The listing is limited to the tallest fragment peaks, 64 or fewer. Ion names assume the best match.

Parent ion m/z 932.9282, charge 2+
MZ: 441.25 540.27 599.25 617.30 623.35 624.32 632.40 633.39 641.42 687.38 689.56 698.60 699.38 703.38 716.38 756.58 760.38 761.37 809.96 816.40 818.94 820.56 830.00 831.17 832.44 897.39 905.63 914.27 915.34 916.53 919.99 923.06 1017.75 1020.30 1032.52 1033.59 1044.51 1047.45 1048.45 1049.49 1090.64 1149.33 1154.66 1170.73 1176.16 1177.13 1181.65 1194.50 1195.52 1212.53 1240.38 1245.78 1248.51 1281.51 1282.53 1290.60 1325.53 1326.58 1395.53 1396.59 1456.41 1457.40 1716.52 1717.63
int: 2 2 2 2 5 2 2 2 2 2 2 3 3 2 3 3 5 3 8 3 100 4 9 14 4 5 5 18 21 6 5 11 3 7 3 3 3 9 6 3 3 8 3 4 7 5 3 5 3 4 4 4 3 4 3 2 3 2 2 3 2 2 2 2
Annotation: 540.27: y4, 687.38: y5 +F, 1020.30: y8 +SDM, 1149.33: y9 +E, 1248.51: y10 +V, 818.94: y14++, 617.30: b6, 716.38: b7 +V, 1047.45: b10 +ESD, 1325.53: b12 +MF, 915.34: y7-H2O, 809.96: y14-H2O++, 599.25: b6-H2O, 914.27: b9-H2O, 1396.59: a13, 916.53: y7-H2O isotope, 1048.45: b10 isotope, 1326.58: b12 isotope
First choice: LDPGSFVESDMFVEHR, 0.99
Modifications: none; Theoretical neutral mass: 1863.8461 Da; Mass error: -2.3 ppm; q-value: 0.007; Measured neutral mass: 1863.842 Da

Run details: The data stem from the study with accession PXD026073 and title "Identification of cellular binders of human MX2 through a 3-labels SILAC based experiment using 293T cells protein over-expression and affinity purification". Organism(s): Homo sapiens. Recorded for this sample: strain: 293T; material: cell lysate; extract: streptavidin affinity purification. Proteolysis was carried out with trypsin. Mass spectrometer: LTQ Orbitrap Velos. Fragment masses are of low resolution, good to about 0.5 m/z.